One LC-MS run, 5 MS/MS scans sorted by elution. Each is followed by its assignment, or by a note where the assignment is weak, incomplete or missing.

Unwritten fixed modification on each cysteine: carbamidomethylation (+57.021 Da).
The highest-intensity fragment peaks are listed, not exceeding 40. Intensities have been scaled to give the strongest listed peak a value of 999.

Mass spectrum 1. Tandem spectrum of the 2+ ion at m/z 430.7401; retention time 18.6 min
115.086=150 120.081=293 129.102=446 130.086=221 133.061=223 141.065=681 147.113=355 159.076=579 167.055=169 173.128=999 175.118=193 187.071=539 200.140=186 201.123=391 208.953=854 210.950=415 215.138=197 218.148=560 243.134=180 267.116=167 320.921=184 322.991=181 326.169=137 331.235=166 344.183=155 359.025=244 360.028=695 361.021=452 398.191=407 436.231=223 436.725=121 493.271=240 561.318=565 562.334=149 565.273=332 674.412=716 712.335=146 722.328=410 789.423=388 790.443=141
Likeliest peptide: ADLETIAK
P(correct): 95%
Explained peaks: 674.412 = y6; 159.076 = a2; 561.318 = y5; 218.148 = y2; 187.071 = b2; 129.102 = y1-H2O; 201.123 = y2-NH3; 789.423 = y7; 147.113 = y1; 130.086 = y1-NH3; 200.140 = y2-H2O; 331.235 = y3; 344.183 = internal-LET; 326.169 = internal-LET-H2O

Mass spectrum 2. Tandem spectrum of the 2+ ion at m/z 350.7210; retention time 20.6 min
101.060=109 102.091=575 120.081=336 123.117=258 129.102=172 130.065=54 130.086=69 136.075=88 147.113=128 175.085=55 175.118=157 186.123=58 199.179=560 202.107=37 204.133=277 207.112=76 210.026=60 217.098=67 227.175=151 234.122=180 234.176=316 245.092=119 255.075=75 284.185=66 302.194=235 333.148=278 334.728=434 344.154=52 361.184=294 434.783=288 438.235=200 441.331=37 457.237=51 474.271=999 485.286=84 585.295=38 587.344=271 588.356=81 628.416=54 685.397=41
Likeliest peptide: LLAQAGK
P(correct): 70%
Explained peaks: 474.271 = y5; 199.179 = a2; 204.133 = y2; 587.344 = y6; 129.102 = y1-H2O; 227.175 = b2; 147.113 = y1; 130.086 = y1-NH3; 186.123 = y2-H2O; 457.237 = y5-NH3

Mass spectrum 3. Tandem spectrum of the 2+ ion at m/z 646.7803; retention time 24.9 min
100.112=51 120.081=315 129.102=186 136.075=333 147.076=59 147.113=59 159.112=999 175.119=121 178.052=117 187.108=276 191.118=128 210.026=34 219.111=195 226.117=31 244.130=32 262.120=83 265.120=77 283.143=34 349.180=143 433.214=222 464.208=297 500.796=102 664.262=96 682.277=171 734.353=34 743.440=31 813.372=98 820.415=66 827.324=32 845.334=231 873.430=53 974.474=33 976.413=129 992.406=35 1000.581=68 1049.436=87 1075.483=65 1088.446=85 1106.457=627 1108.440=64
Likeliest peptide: no confident match

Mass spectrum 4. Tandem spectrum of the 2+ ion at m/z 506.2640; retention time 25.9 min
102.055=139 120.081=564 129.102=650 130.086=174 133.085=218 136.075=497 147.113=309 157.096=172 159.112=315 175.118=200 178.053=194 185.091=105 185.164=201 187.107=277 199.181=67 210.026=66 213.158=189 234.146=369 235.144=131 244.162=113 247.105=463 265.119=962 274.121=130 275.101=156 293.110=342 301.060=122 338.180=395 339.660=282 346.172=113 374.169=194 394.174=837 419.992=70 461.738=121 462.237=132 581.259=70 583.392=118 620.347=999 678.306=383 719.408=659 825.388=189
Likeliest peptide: EYVILCSK
P(correct): 90%
Explained peaks: 620.347 = y5; 265.119 = a2; 394.174 = y3; 719.408 = y6; 129.102 = y1-H2O; 136.075 = imm. Y; 234.146 = y2; 293.110 = b2; 147.113 = y1; 185.164 = internal-VI-CO; 374.169 = b3-H2O; 213.158 = internal-VI; 130.086 = y1-NH3; 275.101 = b2-H2O; 102.055 = a1; 274.121 = internal-LC

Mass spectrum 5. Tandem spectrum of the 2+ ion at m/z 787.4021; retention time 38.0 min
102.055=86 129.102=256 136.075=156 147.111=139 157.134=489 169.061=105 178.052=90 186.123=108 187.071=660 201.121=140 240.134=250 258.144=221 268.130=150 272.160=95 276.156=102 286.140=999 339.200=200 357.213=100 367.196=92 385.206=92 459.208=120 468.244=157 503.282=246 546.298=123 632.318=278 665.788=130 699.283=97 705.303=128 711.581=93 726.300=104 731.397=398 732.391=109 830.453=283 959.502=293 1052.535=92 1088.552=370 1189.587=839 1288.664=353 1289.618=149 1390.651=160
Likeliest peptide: IDGVEEVTSPLSAEK
P(correct): 85%
Explained peaks: 286.140 = b3; 1189.587 = y11; 731.397 = y7; 1288.664 = y12; 129.102 = y1-H2O; 258.144 = a3; 268.130 = b3-H2O; 201.121 = a2; 147.111 = y1; 459.208 = internal-EEVT; 276.156 = y2; 357.213 = a4; 272.160 = internal-LSA; 385.206 = b4; 367.196 = b4-H2O; 102.055 = imm. E

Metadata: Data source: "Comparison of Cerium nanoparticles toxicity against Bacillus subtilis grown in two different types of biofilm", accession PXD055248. Organism: Bacillus subtilis. Experimental condition: strain: NCIB3610. Cleavage enzyme: trypsin. Mass spectrometer used: Q Exactive.